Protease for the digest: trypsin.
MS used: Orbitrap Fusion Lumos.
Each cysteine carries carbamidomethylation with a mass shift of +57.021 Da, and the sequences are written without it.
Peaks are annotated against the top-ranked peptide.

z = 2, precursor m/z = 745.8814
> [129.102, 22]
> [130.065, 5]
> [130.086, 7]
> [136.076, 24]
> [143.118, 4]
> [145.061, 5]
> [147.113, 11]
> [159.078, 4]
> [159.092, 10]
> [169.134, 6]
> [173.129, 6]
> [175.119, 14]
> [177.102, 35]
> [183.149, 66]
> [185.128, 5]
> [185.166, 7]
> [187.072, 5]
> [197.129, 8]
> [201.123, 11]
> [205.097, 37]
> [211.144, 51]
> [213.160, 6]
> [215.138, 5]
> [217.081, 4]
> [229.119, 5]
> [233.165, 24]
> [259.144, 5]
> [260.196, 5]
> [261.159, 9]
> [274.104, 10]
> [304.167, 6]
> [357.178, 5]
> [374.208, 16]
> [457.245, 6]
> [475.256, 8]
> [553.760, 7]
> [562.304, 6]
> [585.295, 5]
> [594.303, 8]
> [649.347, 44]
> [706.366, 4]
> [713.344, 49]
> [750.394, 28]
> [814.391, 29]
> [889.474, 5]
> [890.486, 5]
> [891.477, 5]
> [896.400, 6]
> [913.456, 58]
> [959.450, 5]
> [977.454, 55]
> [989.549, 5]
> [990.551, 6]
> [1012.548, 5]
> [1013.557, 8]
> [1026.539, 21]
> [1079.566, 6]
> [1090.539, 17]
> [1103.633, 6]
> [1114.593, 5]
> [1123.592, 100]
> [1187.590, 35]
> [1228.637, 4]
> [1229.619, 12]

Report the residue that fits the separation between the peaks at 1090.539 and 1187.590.
A gap of 97.051 fits proline (P), residue mass 97.053.

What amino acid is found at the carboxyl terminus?
Arginine (R)

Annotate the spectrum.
{"y1 +R": 175.12, "y5": 713.34, "y6 +T": 814.39, "y7 +Y": 977.45, "y8 +L": 1090.54, "y9 +P": 1187.59, "y9^2+": 594.30, "b2 +GF": 205.10, "b3 +V": 304.17, "y5-CH4SO": 649.35, "y6-CH4SO": 750.39, "y7-CH4SO": 913.46, "y7-H2O": 959.45, "y8-CH4SO": 1026.54, "y9-CH4SO": 1123.59, "y9-CH4SO^2+": 562.30, "y9-H2O^2+": 585.30, "a2": 177.10, "internal-PLY": 374.21, "internal-PLYT": 475.26, "immonium Y": 136.08}

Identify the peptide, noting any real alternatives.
{"GFVPLYTPFFM[+15.9949]R": "secure"}

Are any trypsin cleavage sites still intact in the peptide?
Zero.

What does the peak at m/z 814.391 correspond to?
Ion: y6. m/z: 814.391. Corresponds to the last 6 residues (TPFFMR), charge 1+.

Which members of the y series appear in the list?
y1, y5, y6, y7, y8 and y9.